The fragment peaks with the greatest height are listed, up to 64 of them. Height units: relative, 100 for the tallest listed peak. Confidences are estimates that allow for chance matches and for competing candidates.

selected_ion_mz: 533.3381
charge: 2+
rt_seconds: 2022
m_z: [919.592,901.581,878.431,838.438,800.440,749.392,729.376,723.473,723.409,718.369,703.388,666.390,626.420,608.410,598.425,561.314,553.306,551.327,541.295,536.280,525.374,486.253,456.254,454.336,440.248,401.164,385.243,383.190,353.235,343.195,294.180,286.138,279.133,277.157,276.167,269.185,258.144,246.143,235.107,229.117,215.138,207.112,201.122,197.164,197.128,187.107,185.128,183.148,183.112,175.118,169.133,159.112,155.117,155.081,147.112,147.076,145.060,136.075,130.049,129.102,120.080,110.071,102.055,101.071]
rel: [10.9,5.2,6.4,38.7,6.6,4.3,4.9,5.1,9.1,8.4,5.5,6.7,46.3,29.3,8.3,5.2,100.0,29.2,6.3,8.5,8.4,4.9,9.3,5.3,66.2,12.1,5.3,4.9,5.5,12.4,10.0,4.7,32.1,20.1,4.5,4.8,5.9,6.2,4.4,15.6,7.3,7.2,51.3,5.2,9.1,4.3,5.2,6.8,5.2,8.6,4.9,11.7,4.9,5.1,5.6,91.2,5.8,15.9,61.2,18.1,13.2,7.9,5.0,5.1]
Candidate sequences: {"KIIVATPPVQ": 0.99}
Theoretical neutral mass: 1064.6594 Da; Intensity explained: 42%; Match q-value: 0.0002; Precursor neutral mass: 1064.662 Da
Interpreted peaks: {"immonium Q": 101.071, "y1-17": 130.049, "y1": 147.076, "y2-17": 229.117, "y2": 246.143, "internal-PPV": 294.180, "y3": 343.195, "b7-18^2+": 353.235, "internal-IVAT": 385.243, "y4": 440.248, "b4": 454.336, "b5": 525.374, "y5": 541.295, "a6": 598.425, "b6-18": 608.410, "b6": 626.420, "b7": 723.473, "b9-18": 901.581, "b9": 919.592}

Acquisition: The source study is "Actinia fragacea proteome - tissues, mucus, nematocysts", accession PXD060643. The sample was obtained from Actinia fragacea. Recorded for this sample: extract: SDT buffer protein extract, trypsin digest. The protein sample was treated with trypsin for digestion. Acquired on Q Exactive HF.